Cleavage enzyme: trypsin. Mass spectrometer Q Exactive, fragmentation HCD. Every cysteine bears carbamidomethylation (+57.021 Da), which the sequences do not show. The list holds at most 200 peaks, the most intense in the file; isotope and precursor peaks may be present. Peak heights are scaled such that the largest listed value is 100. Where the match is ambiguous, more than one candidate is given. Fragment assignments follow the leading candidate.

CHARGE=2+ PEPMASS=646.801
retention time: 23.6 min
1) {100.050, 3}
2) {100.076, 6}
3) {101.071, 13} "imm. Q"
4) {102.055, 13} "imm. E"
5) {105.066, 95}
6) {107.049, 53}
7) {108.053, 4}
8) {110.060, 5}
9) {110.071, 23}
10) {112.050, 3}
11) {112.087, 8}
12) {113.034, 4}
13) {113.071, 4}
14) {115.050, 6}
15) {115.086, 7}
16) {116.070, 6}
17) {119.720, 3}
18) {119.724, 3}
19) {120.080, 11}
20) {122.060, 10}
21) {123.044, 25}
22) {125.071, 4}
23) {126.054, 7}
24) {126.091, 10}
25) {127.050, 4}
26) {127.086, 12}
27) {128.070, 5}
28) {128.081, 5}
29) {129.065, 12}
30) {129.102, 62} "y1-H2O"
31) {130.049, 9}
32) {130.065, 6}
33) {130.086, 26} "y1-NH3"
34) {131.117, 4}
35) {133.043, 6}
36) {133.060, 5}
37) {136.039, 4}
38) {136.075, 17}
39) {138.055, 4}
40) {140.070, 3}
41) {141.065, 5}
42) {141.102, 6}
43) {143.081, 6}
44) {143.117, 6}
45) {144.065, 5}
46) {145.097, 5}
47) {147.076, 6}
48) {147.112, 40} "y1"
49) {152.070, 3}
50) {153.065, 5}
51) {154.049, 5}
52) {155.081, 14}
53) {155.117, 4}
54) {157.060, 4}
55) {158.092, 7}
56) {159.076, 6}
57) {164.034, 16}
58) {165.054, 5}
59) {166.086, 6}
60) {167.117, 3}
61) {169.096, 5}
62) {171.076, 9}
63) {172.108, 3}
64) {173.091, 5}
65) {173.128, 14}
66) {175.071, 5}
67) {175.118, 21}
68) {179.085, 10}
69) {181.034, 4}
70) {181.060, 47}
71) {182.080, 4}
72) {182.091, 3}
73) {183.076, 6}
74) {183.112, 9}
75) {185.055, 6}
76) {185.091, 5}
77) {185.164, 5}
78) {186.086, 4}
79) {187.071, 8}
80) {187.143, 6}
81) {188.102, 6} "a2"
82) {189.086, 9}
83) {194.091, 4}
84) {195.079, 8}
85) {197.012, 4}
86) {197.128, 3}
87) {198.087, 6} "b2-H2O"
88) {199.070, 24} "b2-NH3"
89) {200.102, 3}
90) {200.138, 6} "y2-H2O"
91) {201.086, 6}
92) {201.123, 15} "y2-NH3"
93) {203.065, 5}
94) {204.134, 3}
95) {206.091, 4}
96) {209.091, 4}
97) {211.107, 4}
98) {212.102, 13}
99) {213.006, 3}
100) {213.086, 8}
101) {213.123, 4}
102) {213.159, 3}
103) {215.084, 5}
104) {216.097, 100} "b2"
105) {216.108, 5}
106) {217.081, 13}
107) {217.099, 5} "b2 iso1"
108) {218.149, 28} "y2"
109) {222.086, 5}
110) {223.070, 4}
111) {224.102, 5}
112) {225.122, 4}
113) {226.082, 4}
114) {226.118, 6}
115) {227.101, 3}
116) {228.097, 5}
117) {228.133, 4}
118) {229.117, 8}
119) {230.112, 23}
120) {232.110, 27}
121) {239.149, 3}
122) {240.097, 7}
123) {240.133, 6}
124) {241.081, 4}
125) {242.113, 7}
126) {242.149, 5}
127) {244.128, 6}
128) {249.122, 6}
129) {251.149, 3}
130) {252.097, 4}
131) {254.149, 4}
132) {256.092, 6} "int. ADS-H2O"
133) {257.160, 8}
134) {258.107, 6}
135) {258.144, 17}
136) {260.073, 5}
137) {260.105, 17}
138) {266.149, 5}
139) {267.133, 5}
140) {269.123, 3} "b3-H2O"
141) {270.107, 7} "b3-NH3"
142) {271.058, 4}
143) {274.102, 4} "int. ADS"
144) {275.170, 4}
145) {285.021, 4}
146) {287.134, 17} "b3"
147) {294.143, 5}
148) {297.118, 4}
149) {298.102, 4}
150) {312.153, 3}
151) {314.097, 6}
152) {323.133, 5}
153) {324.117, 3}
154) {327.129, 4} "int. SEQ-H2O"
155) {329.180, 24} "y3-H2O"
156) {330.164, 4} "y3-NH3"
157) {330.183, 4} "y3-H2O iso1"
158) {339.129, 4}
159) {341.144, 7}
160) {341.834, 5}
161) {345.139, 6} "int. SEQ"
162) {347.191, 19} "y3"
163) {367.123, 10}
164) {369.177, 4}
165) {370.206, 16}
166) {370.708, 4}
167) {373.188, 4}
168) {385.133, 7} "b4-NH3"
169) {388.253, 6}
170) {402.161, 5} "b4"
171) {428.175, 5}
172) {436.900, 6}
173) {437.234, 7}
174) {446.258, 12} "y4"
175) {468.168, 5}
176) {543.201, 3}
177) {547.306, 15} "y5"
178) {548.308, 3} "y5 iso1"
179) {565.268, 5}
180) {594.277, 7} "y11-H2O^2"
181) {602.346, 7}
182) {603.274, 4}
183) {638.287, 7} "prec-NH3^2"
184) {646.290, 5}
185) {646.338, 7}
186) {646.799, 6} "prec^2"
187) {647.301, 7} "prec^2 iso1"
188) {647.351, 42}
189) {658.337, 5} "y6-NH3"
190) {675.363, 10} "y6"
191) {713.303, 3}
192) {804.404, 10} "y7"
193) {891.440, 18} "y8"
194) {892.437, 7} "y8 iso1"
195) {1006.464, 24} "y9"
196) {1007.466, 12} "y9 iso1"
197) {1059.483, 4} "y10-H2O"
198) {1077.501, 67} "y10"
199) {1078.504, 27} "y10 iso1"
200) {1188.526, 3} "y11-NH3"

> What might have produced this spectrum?
- SQADSEQTVEAK: confident, 99%

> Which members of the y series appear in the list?
y1, y2, y3, y4, y5, y6, y7, y8, y9 and y10.